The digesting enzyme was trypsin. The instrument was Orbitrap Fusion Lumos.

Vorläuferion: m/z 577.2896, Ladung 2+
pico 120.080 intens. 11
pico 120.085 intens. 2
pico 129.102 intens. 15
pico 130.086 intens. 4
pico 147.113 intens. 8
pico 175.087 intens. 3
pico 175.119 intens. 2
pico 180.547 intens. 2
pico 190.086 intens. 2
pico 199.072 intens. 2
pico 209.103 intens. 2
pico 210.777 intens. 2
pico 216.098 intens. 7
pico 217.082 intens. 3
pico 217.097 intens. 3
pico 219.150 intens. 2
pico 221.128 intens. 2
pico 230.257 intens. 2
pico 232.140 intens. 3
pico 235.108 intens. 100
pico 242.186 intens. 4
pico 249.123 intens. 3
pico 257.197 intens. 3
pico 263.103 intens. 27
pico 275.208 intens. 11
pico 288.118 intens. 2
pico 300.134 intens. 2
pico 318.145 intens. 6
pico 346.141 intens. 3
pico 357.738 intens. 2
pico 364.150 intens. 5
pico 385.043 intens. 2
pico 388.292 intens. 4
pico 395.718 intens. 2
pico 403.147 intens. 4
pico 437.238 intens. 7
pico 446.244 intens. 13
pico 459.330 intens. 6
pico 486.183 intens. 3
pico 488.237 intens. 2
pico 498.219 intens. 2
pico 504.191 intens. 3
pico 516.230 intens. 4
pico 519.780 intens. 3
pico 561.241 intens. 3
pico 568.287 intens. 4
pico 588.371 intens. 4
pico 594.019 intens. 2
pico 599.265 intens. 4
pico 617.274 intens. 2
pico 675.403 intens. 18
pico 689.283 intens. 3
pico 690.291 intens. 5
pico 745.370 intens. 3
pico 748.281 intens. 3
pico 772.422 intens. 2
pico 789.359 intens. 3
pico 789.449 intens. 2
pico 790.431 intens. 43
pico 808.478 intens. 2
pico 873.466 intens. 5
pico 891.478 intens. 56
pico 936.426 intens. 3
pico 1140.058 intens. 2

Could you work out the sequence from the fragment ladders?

Neutral precursor mass: 1152.565 Da, from m/z 577.2896 at charge 2+.

Starting from water plus a proton (19.018), the y series reads from the C-terminus:
y1 147.113: +128.095 = K
y2 275.208: +128.095 = K
y3 388.292: +113.084 = L/I
y4 459.330: +71.038 = A
y5 588.371: +129.041 = E
y6 675.403: +87.032 = S
y7 790.431: +115.028 = maybe D
y8 891.478: +101.047 = T
From the last y ion to the intact peptide (MH+): 262.09 = a gap (could be D + F, or M + M, in either order)

b series, read from the N-terminus, beginning at a proton (1.007):
b2 263.103: +262.096 = a gap (could be D + F, or M + M, in either order)
b3 364.150: +101.047 = T

Together the steps give (262.096 Da)T(115.028 Da)SEALKK, with each open stretch written as its mass. Any L could be I.

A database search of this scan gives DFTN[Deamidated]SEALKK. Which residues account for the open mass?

262.096 = DF (calculated 262.095)
115.028 = N[Deamidated] (calculated 115.027)
Total: 1152.566 Da calculated, 1152.565 Da from the precursor.

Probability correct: 99%
Fragment assignments:
120.080	F immonium
129.102	y1-18
130.086	y1-17
147.113	y1
199.072	int(TN[Deamidated]-18)
217.082	int(TN[Deamidated])
221.128	int(FT-28)
235.108	a2
242.186	int(LK)
249.123	int(FT)
257.197	y2-18
263.103	b2
275.208	y2
288.118	int(SEA)
346.141	b3-18
364.150	b3
388.292	y3
395.718	y7(2+)
403.147	int(N[Deamidated]SEA)
437.238	y8-18(2+)
446.244	y8(2+)
459.330	y4
519.780	y9(2+)
568.287	prec-18(2+)
588.371	y5
675.403	y6
748.281	b7-18
772.422	y7-18
790.431	y7
873.466	y8-18
891.478	y8